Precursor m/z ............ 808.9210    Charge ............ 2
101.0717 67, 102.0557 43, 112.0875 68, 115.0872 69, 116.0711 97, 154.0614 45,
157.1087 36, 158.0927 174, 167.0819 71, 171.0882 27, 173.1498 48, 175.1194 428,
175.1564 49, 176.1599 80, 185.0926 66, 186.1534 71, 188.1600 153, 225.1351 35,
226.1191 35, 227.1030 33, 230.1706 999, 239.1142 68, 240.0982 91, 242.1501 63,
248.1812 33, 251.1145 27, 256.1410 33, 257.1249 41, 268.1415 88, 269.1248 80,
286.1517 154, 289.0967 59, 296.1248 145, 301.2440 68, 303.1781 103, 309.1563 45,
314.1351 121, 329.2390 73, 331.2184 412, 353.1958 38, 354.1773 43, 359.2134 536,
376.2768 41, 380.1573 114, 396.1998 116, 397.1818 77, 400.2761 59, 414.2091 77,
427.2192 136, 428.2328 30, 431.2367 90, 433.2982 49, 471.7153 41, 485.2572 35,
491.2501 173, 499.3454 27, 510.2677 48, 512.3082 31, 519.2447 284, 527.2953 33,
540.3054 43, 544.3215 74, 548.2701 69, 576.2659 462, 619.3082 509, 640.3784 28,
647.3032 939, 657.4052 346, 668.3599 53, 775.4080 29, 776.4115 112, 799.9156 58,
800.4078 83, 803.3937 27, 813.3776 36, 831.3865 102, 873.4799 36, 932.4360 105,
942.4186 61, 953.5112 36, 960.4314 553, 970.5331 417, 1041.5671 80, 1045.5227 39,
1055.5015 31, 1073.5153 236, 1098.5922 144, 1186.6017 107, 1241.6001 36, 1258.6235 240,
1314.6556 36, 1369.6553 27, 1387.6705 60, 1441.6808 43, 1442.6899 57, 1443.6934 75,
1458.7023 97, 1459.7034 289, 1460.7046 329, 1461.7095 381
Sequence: [TMT6plex]-EC[Carbamidomethyl]GAPSELLQQR (99%)
Molecular formula: C64[13C]4H114N19[15N]O23S
Calculated monoisotopic mass: 1615.8191 Da
Order not shown by the fragments: none
Explained peaks: 101.07 is Q immonium; 102.06 is E immonium; 112.09 is R-NH3 immonium; 157.11 is y1-H2O; 158.09 is y1-NH3; 167.08 is internal-PS-H2O; 175.12 is y1; 185.09 is internal-PS; 226.12 is internal-GAP; 230.17 is tag ion; 242.15 is internal-LQ; 257.12 is internal-QQ; 286.15 is y2-NH3; 289.10 is internal-C[Carbamidomethyl]GA; 296.12 is internal-PSE-H2O; 303.18 is y2; 314.14 is internal-PSE; 331.22 is a1; 359.21 is b1; 414.21 is y3-NH3; 427.22 is internal-PSEL; 431.24 is y3; 491.25 is a2; 519.24 is b2; 527.30 is y4-NH3; 540.31 is internal-PSELL; 544.32 is y4; 548.27 is a3; 576.27 is b3; 619.31 is a4; 640.38 is y5-NH3; 647.30 is b4; 657.41 is y5; 668.36 is internal-PSELLQ; 799.92 is p-H2O(2+); 800.41 is p-NH3(2+); 803.39 is a6; 813.38 is b6-H2O; 831.39 is b6; 873.48 is y7; 932.44 is a7; 942.42 is b7-H2O; 953.51 is y8-NH3; 960.43 is b7; 970.53 is y8; 1041.57 is y9; 1045.52 is a8; 1055.50 is b8-H2O; 1073.52 is b8; 1098.59 is y10; 1186.60 is b9; 1241.60 is y11-NH3; 1258.62 is y11; 1314.66 is b10

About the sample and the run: Sample source (organism): Mus musculus. The protease used was trypsin. Instrument: Q Exactive (fragmentation by HCD).